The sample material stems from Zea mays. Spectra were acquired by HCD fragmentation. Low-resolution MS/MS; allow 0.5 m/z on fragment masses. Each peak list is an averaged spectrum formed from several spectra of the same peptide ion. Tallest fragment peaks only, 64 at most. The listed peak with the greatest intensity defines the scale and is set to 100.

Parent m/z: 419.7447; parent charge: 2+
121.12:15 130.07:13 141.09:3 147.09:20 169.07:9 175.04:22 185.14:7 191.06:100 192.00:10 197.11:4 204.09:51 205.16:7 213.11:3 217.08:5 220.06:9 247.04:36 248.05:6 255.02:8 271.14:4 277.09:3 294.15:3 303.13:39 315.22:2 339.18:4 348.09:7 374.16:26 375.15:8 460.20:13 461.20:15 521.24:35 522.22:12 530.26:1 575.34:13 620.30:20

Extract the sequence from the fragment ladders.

The neutral mass calculated from the precursor m/z 419.7447 and charge 2+ is 837.475 Da.

y ladder, starting at 19.018 for water plus a proton, read from the C-terminus:
y1 147.09: +128.07 = K/Q
y2 204.09: +57.00 = G
y3 303.13: +99.04 = V
y4 374.16: +71.03 = A
y5 521.24: +147.08 = F
y6 620.30: +99.06 = V
From: last y ion; to: whole peptide (MH+); difference: 218.18 = perhaps A + F, or A + M(+15.99), or C + D, or M + S (order unknown)

Partial sequence: {218.18}VFAVG(K/Q).

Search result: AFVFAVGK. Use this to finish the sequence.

218.18 = AF (calculated 218.106)
Whole peptide: calculated 837.475 Da, measured 837.475.

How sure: 0.99
Peak assignments: y(1)-NH3 (130.07), y(1) (147.09), a(2) (191.06), y(2) (204.09), y(3) (303.13), y(4) (374.16), y(4) 13C (375.15), y(5) (521.24), y(5) 13C (522.22), y(6) (620.30)